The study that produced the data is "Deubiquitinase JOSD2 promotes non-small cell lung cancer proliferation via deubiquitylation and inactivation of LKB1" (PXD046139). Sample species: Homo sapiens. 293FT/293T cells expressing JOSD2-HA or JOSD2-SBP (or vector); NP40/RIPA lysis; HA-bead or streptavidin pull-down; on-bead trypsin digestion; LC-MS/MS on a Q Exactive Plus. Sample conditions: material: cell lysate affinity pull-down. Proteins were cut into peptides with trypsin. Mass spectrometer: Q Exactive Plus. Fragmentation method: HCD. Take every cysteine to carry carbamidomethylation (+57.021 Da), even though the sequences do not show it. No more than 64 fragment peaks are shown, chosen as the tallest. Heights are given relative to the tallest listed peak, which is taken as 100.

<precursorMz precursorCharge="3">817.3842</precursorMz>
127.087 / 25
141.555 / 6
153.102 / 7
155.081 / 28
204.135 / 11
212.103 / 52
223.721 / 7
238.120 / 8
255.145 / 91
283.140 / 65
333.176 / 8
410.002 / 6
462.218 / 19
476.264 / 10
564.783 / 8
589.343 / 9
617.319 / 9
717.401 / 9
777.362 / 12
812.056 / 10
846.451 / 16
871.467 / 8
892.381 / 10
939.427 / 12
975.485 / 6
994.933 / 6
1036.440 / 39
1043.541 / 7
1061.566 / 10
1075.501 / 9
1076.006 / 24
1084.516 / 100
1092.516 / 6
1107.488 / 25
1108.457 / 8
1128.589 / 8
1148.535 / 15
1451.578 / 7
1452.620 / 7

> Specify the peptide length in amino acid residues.
It has 25 residues.

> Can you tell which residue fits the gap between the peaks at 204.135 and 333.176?
The spacing comes out at 129.041. That corresponds to glutamate (E), residue mass 129.043.

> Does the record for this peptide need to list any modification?
The answer is no.

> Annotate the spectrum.
127.087 [a2+] | 155.081 [b2+] | 204.135 [y2+] | 212.103 [b3+] | 255.145 [a4+] | 283.140 [b4+] | 333.176 [y3+] | 462.218 [y4+] | 476.264 [internal PGLAH] | 564.783 [b12++] | 589.343 [internal PGLAHL] | 777.362 [y7+] | 871.467 [b10+] | 892.381 [y8+] | 1036.440 [y10+] | 1075.501 [y21-H2O++] | 1076.006 [y21-NH3++] | 1084.516 [y21++] | 1107.488 [y11+] | 1128.589 [b12+] | 1148.535 [y23++]

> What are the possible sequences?
GPGAPGLAHLQESQAGSDTDVEEGK
Certainty: 0.99